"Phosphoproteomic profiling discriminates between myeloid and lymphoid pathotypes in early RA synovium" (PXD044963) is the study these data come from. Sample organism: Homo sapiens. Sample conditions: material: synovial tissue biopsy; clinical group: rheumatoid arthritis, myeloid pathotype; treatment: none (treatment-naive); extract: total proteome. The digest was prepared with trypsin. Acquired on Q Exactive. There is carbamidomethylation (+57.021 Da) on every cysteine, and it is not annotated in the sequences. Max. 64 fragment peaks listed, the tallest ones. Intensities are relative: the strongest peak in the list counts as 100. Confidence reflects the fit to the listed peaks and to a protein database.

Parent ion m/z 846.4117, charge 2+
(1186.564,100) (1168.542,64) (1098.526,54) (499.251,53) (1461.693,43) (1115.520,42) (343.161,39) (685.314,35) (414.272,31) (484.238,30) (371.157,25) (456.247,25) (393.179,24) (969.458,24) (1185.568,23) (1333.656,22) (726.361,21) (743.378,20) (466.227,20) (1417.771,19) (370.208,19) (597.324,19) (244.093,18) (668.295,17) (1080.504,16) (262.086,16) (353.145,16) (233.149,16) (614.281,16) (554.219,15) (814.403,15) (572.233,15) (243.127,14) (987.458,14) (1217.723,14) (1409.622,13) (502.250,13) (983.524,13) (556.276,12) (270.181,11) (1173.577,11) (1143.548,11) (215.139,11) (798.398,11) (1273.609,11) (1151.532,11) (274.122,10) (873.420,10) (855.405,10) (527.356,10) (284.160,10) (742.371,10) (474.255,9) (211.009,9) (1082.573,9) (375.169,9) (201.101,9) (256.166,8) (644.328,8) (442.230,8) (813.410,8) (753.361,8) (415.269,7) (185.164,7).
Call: EATSILEENQALCTI
Probability correct: 0.99
Formula: C70H118N18O28S; Calculated monoisotopic mass: 1690.8084 Da; Share of listed intensity explained: 36%; Species: Homo sapiens; Observed mass: 1690.809 Da; Specificity: one end was not made by the enzyme; Residues whose order the peaks leave open: E1-I5, L6-E8, T14-I15
Annotation: 233.149 y2 | 393.179 y3 | 502.250 b5 | 873.420 b8 | 987.458 b9 | 1115.520 b10 | 1186.564 b11 | 215.139 y2-18 | 375.169 y3-18 | 371.157 b4-18 | 484.238 b5-18 | 597.324 b6-18 | 726.361 b7-18 | 855.405 b8-18 | 969.458 b9-18 | 1168.542 b11-18 | 474.255 a5